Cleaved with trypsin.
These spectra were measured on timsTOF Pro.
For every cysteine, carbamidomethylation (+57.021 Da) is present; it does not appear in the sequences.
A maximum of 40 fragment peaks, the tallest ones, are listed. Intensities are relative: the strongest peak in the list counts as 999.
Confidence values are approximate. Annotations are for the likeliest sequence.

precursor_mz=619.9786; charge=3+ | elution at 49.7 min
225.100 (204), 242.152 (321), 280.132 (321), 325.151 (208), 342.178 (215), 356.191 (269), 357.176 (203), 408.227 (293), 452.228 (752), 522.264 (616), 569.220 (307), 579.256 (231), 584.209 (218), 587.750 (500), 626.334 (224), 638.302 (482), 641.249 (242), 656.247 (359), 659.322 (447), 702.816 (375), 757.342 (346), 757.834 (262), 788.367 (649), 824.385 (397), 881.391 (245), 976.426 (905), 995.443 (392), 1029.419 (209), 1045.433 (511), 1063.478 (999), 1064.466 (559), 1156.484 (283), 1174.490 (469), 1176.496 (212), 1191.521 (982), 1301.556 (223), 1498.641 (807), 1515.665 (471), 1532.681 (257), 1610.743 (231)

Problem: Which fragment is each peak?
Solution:
408.227 → y3 +FNK
522.264 → y4 +N
659.322 → y5 +H
788.367 → y6 +E
976.426 → y8 +GM
1191.521 → y10 +QS
702.816 → y12 2+ +NV
1532.681 → y13 +Q
1174.490 → y10-NH3
587.750 → y10-NH3 2+
1515.665 → y13-NH3
757.834 → y13-H2O 2+
342.178 → int(QNV)
356.191 → int(LQN)

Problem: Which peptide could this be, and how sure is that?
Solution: VLLQNVQSGMEHNFNK, probability 0.99

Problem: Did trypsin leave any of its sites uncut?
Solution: Count: 0.

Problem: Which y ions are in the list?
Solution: y3, y4, y5, y6, y8, y10, y12 and y13.

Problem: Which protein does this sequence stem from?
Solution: Metalloendopeptidase (LOC110499430, A0A8C7PQZ8, Oncorhynchus mykiss), residues 180 to 195 (shared; other genes: 2).

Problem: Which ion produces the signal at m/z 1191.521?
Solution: The ion y10 accounts for m/z 1191.521: the last 10 residues (QSGMEHNFNK), charge 1+.